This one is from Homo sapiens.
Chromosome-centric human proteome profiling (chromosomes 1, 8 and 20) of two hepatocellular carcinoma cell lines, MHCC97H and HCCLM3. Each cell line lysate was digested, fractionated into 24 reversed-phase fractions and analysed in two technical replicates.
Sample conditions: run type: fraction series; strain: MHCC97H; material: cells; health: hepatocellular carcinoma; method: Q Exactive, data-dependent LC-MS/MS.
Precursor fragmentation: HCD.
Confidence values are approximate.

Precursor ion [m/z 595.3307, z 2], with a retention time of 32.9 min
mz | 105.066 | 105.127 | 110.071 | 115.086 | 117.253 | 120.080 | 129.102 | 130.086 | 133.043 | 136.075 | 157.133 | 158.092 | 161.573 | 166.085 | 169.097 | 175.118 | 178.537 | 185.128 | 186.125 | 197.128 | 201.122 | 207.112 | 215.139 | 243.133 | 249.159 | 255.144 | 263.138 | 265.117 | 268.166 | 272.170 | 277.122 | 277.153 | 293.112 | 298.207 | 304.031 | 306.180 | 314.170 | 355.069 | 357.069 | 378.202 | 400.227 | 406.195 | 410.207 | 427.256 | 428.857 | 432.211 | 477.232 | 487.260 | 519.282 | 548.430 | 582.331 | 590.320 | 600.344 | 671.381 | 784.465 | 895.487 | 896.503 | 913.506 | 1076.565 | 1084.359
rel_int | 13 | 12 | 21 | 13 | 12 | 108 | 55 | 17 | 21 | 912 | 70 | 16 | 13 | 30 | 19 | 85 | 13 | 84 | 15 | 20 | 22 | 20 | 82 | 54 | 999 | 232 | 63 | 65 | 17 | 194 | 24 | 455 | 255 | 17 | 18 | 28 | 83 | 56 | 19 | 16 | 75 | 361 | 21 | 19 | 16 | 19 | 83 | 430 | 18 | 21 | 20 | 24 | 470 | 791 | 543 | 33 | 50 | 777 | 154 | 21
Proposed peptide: IYELAISQPR (high)
Formula: C54H88N14O16 | Calculated monoisotopic mass: 1188.6503 Da | Share of listed intensity explained: 90% | Bonds covered: 9 of 9 | Protein match: Crooked neck-like protein 1 (CRNKL1, Q9BZJ0) | Protein positions: 662-671 | Organism: Homo sapiens | Observed mass: 1188.647 Da
Peak identities: 249.159 (a2), 136.075 (Imm-Y), 671.381 (y6), 913.506 (y8), 784.465 (y7), 600.344 (y5), 277.153 (b2), 487.260 (y4), 406.195 (b3), 293.112 (internal-YE), 255.144 (y2-17), 272.170 (y2), 1076.565 (y9), 175.118 (y1), 185.128 (internal-LA), 477.232 (internal-YELA), 314.170 (internal-ELA), 215.139 (internal-EL-28), 400.227 (y3), 157.133 (internal-LA-28), 265.117 (internal-YE-28), 243.133 (internal-EL), 590.320 (b5), 201.122 (internal-IS), 582.331 (y5-18), 427.256 (internal-ELAI), 519.282 (b4), 378.202 (a3), 158.092 (y1-17)